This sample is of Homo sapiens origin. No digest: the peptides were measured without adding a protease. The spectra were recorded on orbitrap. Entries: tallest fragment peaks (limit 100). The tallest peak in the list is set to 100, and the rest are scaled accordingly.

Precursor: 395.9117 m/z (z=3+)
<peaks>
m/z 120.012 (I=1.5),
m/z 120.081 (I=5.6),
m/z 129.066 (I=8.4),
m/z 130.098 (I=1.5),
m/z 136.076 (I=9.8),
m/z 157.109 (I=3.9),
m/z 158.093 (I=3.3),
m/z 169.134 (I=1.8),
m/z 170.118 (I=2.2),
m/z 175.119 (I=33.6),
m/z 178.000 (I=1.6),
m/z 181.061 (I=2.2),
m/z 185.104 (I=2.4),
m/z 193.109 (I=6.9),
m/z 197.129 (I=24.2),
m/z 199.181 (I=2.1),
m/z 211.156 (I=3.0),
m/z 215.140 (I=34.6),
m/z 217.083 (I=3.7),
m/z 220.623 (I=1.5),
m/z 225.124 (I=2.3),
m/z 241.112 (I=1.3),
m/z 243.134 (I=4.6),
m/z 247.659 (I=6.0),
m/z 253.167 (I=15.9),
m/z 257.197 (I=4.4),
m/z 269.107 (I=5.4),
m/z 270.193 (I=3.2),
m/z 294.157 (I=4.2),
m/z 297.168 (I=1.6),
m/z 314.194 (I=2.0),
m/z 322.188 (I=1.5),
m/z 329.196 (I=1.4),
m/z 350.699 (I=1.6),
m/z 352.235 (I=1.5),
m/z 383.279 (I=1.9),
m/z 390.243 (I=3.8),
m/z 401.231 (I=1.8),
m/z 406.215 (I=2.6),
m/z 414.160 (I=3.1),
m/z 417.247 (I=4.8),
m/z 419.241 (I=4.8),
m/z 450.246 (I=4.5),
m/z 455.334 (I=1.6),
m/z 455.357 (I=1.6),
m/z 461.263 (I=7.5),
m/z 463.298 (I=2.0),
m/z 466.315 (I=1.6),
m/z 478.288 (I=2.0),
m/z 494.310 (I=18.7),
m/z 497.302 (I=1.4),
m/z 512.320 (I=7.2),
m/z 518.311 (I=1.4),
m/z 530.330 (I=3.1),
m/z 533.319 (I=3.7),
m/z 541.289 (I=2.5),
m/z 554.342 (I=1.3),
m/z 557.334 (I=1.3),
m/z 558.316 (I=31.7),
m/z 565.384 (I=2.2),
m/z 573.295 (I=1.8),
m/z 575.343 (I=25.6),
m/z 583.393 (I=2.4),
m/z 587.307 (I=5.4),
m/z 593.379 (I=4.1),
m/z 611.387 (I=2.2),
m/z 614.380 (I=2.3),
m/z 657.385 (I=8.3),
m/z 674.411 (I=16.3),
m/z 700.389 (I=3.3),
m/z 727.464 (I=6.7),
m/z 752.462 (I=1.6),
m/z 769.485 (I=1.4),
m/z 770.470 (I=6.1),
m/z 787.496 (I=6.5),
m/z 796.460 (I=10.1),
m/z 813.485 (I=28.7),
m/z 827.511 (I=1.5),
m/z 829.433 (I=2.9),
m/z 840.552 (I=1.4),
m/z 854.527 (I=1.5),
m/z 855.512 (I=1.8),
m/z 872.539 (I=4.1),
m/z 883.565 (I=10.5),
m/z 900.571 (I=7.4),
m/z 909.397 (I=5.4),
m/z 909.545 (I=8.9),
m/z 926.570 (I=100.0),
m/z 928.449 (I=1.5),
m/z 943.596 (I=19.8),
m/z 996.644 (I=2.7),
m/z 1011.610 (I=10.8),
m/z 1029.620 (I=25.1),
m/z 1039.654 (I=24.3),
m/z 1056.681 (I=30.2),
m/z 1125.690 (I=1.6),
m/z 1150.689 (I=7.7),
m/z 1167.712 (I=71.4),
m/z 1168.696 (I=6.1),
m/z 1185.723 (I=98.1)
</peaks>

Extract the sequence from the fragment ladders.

Precursor at m/z 395.9117 and 3+, hence neutral mass 1184.713 Da.

The y series is read from the C-terminus and starts from water plus a proton (19.018):
y1 175.119: +156.101 = R
y3 478.288: +303.169 = possibly F + R
y4 575.343: +97.055 = P
y5 674.411: +99.068 = V
y7 943.596: +269.185 = possibly L/I + R
y8 1056.681: +113.085 = L/I
Going from the last y ion to the whole peptide (MH+): 129.04 = E

Stepping through the b ions from the N-terminus, beginning from a proton (1.007):
b2 243.134: +242.127 = possibly E + L/I, or K + N
b4 512.320: +269.186 = possibly L/I + R
b5 611.387: +99.067 = V
b7 855.512: +244.125 = possibly F + P, or L/I + M
b8 1011.610: +156.098 = R
Spacing between the final b ion and MH+ minus water: 156.10 = R

Given the precursor mass, the b ion at 855.512 and the y ion at 478.288 break bonds that are 147.07 apart: F

What the steps support is EL[269.186 Da]VPFRR; they leave the rest open. I and L are not distinguished.

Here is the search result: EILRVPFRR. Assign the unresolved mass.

LR weighs 269.185, for the gap of 269.186.
Whole peptide: calculated 1184.714 Da, measured 1184.713.

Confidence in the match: 0.99
Fragment matches: 120.08 is F immonium, 157.11 is y1-H2O, 158.09 is y1-NH3, 169.13 is internal VP-CO, 175.12 is y1, 197.13 is internal VP, 215.14 is a2, 225.12 is b2-H2O, 243.13 is b2, 247.66 is b4-H2O(2+), 270.19 is internal LR, 314.19 is y2-NH3, 329.20 is y5-NH3(2+), 383.28 is internal ILR, 401.23 is internal PFR, 461.26 is y3-NH3, 466.32 is internal LRVP, 478.29 is y3, 494.31 is b4-H2O, 497.30 is b8-H2O(2+), 512.32 is b4, 557.33 is y4-H2O, 558.32 is y4-NH3, 575.34 is y4, 583.39 is a5, 593.38 is b5-H2O, 611.39 is b5, 657.39 is y5-NH3, 674.41 is y5, 813.49 is y6-NH3, 827.51 is a7, 855.51 is b7, 926.57 is y7-NH3, 943.60 is y7, 1011.61 is b8, 1039.65 is y8-NH3, 1056.68 is y8, 1185.72 is prec